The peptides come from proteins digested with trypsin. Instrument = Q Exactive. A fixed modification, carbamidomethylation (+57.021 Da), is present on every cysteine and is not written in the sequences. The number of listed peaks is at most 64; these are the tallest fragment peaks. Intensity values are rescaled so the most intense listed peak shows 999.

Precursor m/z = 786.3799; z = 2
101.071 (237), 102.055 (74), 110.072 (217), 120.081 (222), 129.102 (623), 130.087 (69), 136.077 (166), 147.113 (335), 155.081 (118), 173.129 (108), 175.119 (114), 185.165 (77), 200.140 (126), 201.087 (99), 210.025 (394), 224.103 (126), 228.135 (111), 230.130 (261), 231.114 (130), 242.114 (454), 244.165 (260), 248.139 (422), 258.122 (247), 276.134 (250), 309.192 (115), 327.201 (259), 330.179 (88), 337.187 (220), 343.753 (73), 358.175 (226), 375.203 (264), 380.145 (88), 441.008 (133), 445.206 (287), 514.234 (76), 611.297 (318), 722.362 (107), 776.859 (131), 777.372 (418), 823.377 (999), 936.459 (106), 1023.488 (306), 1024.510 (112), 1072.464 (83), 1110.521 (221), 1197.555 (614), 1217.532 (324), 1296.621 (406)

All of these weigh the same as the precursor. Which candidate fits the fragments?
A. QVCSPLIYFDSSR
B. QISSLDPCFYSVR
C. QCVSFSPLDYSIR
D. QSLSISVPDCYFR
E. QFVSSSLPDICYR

The answer is E, QFVSSSLPDICYR. Totals of matched b and y ions: 3 for A, 2 for B, 2 for C, 2 for D and 10 for E.

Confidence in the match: 0.99
Labelled peaks:
a1	101.071
imm(F)	120.081
imm(Y)	136.077
y1	175.119
a2	248.139
b2-H2O	258.122
b2	276.134
b3-NH3	358.175
b3	375.203
b4-NH3	445.206
y4	611.297
parent-H2O(2+)	777.372
y6	823.377
y7	936.459
y8	1023.488
y9	1110.521
y10	1197.555
y11	1296.621